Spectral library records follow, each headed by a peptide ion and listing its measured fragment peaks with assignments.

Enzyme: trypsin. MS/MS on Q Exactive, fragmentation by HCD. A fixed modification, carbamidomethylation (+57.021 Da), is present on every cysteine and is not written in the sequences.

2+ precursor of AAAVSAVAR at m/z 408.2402
* 101.071 (rel. 4)
* 102.055 (rel. 4)
* 103.022 (rel. 3)
* 110.072 (rel. 11)
* 115.087 (rel. 34) [a2]
* 120.081 (rel. 11)
* 121.097 (rel. 3)
* 125.645 (rel. 3)
* 129.103 (rel. 17)
* 130.050 (rel. 9)
* 130.086 (rel. 5)
* 136.075 (rel. 14)
* 136.442 (rel. 2)
* 143.082 (rel. 55) [b2]
* 143.118 (rel. 25) [internal AV-CO]
* 147.077 (rel. 10)
* 147.113 (rel. 9)
* 158.092 (rel. 4) [y1-NH3]
* 169.097 (rel. 16) [internal VS-H2O]
* 171.113 (rel. 9) [internal AV]
* 173.129 (rel. 4)
* 175.119 (rel. 21) [y1]
* 183.113 (rel. 4)
* 187.108 (rel. 4) [internal VS]
* 206.039 (rel. 3)
* 207.032 (rel. 4)
* 214.119 (rel. 39) [b3]
* 226.044 (rel. 3)
* 228.133 (rel. 3)
* 229.129 (rel. 5) [y2-NH3]
* 233.162 (rel. 3)
* 234.168 (rel. 5)
* 244.166 (rel. 2)
* 246.156 (rel. 3) [y2]
* 258.145 (rel. 8) [internal AVS]
* 275.996 (rel. 5)
* 283.141 (rel. 4)
* 285.193 (rel. 8)
* 294.005 (rel. 18)
* 294.180 (rel. 3)
* 295.184 (rel. 6)
* 297.118 (rel. 3)
* 311.172 (rel. 4)
* 328.199 (rel. 6) [y3-NH3]
* 329.181 (rel. 5) [internal AAVS]
* 343.209 (rel. 9)
* 345.224 (rel. 4) [y3]
* 360.196 (rel. 4)
* 416.261 (rel. 16) [y4]
* 473.281 (rel. 7)
* 503.294 (rel. 100) [y5]
* 575.310 (rel. 3)
* 588.310 (rel. 8)
* 602.361 (rel. 34) [y6]
* 673.400 (rel. 46) [y7]
* 685.332 (rel. 4)
* 702.347 (rel. 9)
* 715.369 (rel. 4)
* 744.441 (rel. 5) [y8]
ID confidence: firm, 99%